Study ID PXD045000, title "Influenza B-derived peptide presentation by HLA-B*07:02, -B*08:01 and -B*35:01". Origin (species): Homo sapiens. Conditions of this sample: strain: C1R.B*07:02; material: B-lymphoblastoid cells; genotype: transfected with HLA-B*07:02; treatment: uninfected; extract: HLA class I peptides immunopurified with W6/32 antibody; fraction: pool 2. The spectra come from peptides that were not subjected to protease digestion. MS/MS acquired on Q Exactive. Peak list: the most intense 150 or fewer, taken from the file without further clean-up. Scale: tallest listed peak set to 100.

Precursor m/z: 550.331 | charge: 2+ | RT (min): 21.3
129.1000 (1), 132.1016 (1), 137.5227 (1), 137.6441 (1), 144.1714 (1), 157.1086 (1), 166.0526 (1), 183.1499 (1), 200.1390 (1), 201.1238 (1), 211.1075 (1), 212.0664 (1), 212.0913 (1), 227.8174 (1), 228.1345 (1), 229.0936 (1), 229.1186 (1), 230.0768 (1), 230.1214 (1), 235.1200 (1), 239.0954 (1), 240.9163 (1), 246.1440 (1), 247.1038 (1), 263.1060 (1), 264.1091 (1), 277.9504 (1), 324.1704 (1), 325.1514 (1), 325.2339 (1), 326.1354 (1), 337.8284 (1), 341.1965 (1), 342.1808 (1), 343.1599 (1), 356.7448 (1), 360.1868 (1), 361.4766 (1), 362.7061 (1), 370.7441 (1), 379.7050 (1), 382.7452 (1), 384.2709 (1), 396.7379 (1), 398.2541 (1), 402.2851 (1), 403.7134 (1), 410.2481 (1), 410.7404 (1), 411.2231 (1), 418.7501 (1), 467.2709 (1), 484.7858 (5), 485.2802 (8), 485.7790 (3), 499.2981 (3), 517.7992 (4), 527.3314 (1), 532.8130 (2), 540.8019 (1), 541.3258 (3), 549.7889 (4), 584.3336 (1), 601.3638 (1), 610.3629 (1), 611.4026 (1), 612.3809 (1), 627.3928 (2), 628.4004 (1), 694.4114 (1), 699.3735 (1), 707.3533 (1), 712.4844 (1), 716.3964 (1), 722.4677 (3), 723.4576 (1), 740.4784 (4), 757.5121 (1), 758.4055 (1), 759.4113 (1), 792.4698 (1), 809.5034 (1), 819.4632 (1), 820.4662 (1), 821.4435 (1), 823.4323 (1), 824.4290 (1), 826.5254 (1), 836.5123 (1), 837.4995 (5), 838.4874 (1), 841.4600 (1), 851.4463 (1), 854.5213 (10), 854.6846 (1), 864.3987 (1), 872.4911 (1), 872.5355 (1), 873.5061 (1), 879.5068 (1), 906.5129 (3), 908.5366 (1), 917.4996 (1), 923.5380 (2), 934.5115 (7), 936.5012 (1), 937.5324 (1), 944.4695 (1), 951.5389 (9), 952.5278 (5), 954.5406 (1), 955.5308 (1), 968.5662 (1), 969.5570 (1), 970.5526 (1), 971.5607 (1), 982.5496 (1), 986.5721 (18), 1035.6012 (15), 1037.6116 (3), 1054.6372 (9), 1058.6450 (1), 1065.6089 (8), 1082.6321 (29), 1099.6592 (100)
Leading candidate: KVRDKLNNL (confidence 99%)
Modified residues: none | Calculated monoisotopic mass: 1098.6509 Da | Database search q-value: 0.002 | Organism: Homo sapiens | Order taken from the database: none
Identified fragments:
| m/z | ion |
|---|---|
| 132.10 | y1+ |
| 228.13 | y2-H2O+ |
| 229.12 | y2-NH3+ |
| 230.12 | y2-NH3+ iso1 |
| 246.14 | y2+ |
| 343.16 | y3-NH3+ |
| 360.19 | y3+ |
| 370.74 | b6++ |
| 384.27 | b3+ |
| 484.79 | b8++ |
| 499.30 | b4+ |
| 541.33 | prec-H2O++ |
| 584.33 | y5-NH3+ |
| 601.36 | y5+ |
| 610.36 | b5-NH3+ |
| 627.39 | b5+ |
| 628.40 | b5+ iso1 |
| 699.37 | y6-NH3+ |
| 712.48 | a6+ |
| 716.40 | y6+ |
| 722.47 | b6-H2O+ |
| 723.46 | b6-NH3+ |
| 740.48 | b6+ |
| 826.53 | a7+ |
| 836.51 | b7-H2O+ |
| 837.50 | b7-NH3+ |
| 854.52 | b7+ |
| 872.49 | y7+ |
| 951.54 | b8-NH3+ |
| 954.54 | y8-NH3+ |
| 968.57 | b8+ |
| 971.56 | y8+ |
| 1099.66 | prec+ |